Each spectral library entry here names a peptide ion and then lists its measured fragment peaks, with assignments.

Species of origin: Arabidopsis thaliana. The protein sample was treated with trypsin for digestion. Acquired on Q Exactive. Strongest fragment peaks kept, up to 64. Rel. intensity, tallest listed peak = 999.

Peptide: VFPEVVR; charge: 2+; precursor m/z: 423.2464
599.349 (999) "y5"
300.179 (441) "y5(2+)"
219.149 (370) "a2"
617.350 (339)
200.139 (308)
502.299 (246) "y4"
373.255 (204) "y3"
504.264 (161)
246.181 (159)
405.715 (125)
373.207 (123)
227.102 (119) "int. PE"
372.176 (98)
175.118 (90) "y1"
183.112 (89)
147.112 (80)
243.134 (79)
247.144 (69) "b2"
357.213 (66)
199.106 (65) "int. PE-28"
155.118 (62)
747.405 (62)
326.171 (61) "int. PEV"
228.133 (57)
731.433 (52)
307.164 (47)
740.418 (43)
215.138 (43)
244.162 (41)
582.325 (39) "y5-17"
237.158 (35)
185.128 (34)
257.161 (34) "y2-17"
259.093 (33)
199.180 (33)
157.133 (32)
446.299 (30)
487.254 (27)
231.097 (26)
279.170 (25)
472.250 (24)
143.117 (23)
274.187 (21) "y2"
234.145 (20)
229.975 (19)
279.068 (19)
341.217 (19)
298.613 (18)
319.785 (18)
229.117 (18) "int. EV"
330.898 (17)
316.231 (17)
305.260 (17)
201.122 (16) "int. EV-28"
141.103 (15)
505.278 (15)
146.044 (15)
173.028 (13)
Match probability: 0.99

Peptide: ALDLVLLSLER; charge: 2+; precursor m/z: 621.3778
730.446 (999) "y6"
300.155 (609) "b3"
829.515 (585) "y7"
1057.620 (475) "y9"
617.361 (411) "y5"
157.134 (305) "a2"
504.276 (287) "y4"
185.128 (189) "b2"
942.594 (181) "y8"
413.238 (153) "b4"
201.123 (148) "int. LS"
175.119 (136) "y1"
243.136 (124)
512.306 (109) "b5"
229.118 (101) "int. LD"
385.244 (100) "a4"
725.492 (92)
399.224 (88)
1000.596 (80)
417.244 (64) "y3"
328.186 (63) "int. DLV"
215.139 (59)
614.394 (57)
213.161 (52) "int. LV"
159.091 (51)
173.129 (46) "int. LS-28"
342.202 (45) "int. LDL"
185.165 (44) "int. LV-28"
242.149 (42)
484.313 (42) "a5"
873.475 (38)
765.799 (35)
487.246 (35) "y4-17"
654.476 (32)
284.194 (30)
467.281 (29)
494.291 (29) "b5-18"
183.113 (27) "int. LS-18"
278.465 (27)
199.180 (26) "int. LL-28"
141.102 (24)
143.118 (24)
294.179 (23)
207.727 (23)
188.142 (23)
227.174 (22) "int. LL"
187.146 (19)
162.121 (19)
148.872 (18)
151.717 (15)
400.217 (15) "y3-17"
Match probability: 0.99

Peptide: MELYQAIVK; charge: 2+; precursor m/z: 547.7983
834.508 (999) "y7"
261.090 (884) "b2"
233.095 (742) "a2"
721.424 (614) "y6"
188.074 (419)
476.250 (360) "int. LYQA"
963.559 (350)
558.360 (226) "y5"
363.164 (207) "int. YQA"
430.302 (188) "y4"
246.181 (171) "y2"
292.130 (159) "int. YQ"
147.111 (147) "y1"
359.265 (129) "y3"
589.341 (124)
405.212 (124) "int. LYQ"
249.160 (123)
313.187 (108) "int. QAI"
170.063 (94)
605.294 (91)
587.284 (80)
1014.020 (79)
374.172 (74) "b3"
187.145 (67)
215.086 (66)
441.954 (59)
200.103 (58) "int. QA"
351.022 (49)
184.957 (48)
271.626 (47)
305.812 (44)
197.130 (42)
223.212 (42)
143.118 (41)
268.879 (40)
171.371 (39)
140.070 (29)
147.084 (16)
Match probability: 0.99

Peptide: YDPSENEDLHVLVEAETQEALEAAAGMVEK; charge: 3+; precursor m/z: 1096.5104
905.433 (999) "y9"
1089.556 (914) "y11"
1018.519 (872) "y10"
1218.594 (757) "y12"
776.392 (703) "y8"
1244.609 (617)
705.355 (558) "y7"
1346.660 (451) "y13"
1447.700 (443) "y14"
634.320 (439) "y6"
1233.593 (435)
1135.508 (410) "b20(2+)"
563.283 (407) "y5"
960.935 (343)
1511.688 (325) "b13"
1099.979 (308) "b19(2+)"
1021.453 (270)
1134.527 (266)
1840.816 (259) "b16"
996.459 (239)
681.826 (232)
375.222 (232) "y3"
781.866 (230)
1362.639 (229)
1423.625 (227)
1299.538 (226) "b11"
1562.734 (209) "y29(2+)"
1640.754 (205) "b14"
567.773 (199)
717.344 (195)
511.231 (177)
1647.783 (169) "y16"
258.135 (168)
1035.470 (167) "b18(2+)"
896.416 (167)
1576.726 (165) "y15"
1117.507 (164)
185.113 (161)
1776.837 (159) "y17"
1328.616 (153)
617.306 (150) "y6-17"
823.388 (150)
1295.141 (145)
1711.783 (143) "b15"
1522.714 (141)
922.381 (141)
820.875 (140) "b14(2+)"
279.096 (139) "b2"
1433.687 (134)
920.915 (131) "b16(2+)"
831.890 (130)
276.154 (126) "y2"
461.696 (126)
586.294 (125)
559.234 (120)
887.417 (118) "y9-18"
230.112 (114) "int. TQ"
987.455 (111)
506.263 (111) "y4"
1256.577 (110) "b22(2+)"
251.101 (104) "a2"
1677.769 (103)
971.447 (102) "b17(2+)"
359.153 (99) "int. ETQ"
Match probability: 0.99

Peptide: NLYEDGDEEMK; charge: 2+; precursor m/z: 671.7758
1115.415 (999) "y9"
200.139 (769) "a2"
952.351 (407) "y8"
823.314 (340) "y7"
228.134 (242) "b2"
708.282 (195) "y6"
183.113 (143)
391.196 (135) "b3"
934.332 (122) "y8-18"
1238.492 (110)
155.117 (95)
536.239 (84) "y4"
1033.534 (82)
195.088 (75)
278.152 (75) "y2"
293.113 (61) "int. YE"
308.171 (60)
147.113 (53) "y1"
389.186 (52) "y3-18"
636.296 (49)
175.119 (45)
265.118 (42) "int. YE-28"
1213.640 (42)
399.116 (42)
662.863 (41)
518.223 (38) "y4-18"
546.170 (37)
870.399 (36)
243.132 (35)
502.249 (34)
241.082 (34) "int. EE-18"
332.160 (33)
999.425 (33)
201.120 (33)
649.368 (32)
607.323 (32)
805.307 (31) "y7-18"
259.091 (31) "int. EE"
141.102 (29)
173.129 (29)
1060.840 (29)
408.140 (29) "int. YED"
1045.560 (28)
249.160 (28)
158.092 (27)
746.657 (27)
514.743 (26)
245.078 (23) "int. ED"
229.116 (23)
291.169 (21)
215.139 (20)
276.167 (20)
240.134 (18)
244.095 (17)
204.132 (17)
260.142 (17) "y2-18"
174.772 (14)
144.588 (13)
Match probability: 0.99